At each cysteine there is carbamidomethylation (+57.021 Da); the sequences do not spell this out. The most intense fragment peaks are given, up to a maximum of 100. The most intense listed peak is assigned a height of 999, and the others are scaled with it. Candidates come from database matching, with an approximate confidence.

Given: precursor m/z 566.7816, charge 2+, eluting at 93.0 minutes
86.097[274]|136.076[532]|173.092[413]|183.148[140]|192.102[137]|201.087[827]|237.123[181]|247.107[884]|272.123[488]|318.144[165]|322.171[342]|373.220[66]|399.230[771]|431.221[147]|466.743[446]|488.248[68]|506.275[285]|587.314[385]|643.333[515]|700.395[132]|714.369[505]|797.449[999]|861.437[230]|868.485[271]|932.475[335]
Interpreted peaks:
m/z 506.275: y4
m/z 643.333: y5 +H
m/z 322.171: y5^2
m/z 714.369: y6 +A
m/z 861.437: y7 +F
m/z 431.221: y7^2
m/z 932.475: y8 +A
m/z 466.743: y8^2
m/z 201.087: b2 +AE
m/z 272.123: b3 +A
m/z 173.092: a2
m/z 86.097: imm(L/I)
Likeliest peptide: AEAFAHMISR [99%]
Chemical formula: C49H77N15O14S
Calculated monoisotopic mass: 1131.5495 Da
Precursor error: -0.8 ppm
Cleavages seen: 5 of 9
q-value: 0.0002
From protein: NAD+-dependent succinate semialdehyde dehydrogenase (sad-II, Q88I50)
Organism: Pseudomonas putida
Observed mass: 1131.549 Da
Residues the ladder does not order: A1-E2, M7-R10
Probable second peptide in the scan: YTAPLVDTPR, charge 2, m/z 566.80; its peaks: y3 373.220, y4 488.248, y5 587.314, y6 700.395, y7 797.449, y8 868.485

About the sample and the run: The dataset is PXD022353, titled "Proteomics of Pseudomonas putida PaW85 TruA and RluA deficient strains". The sample material stems from Pseudomonas putida KT2440. Sample conditions: strain: PaW85 (KT2440 isogenic); material: whole cells; genotype: wild type; medium: M9 glucose + casamino acids; time: mid-log phase. Peptides were generated by digestion with trypsin. These spectra were measured on LTQ Orbitrap XL.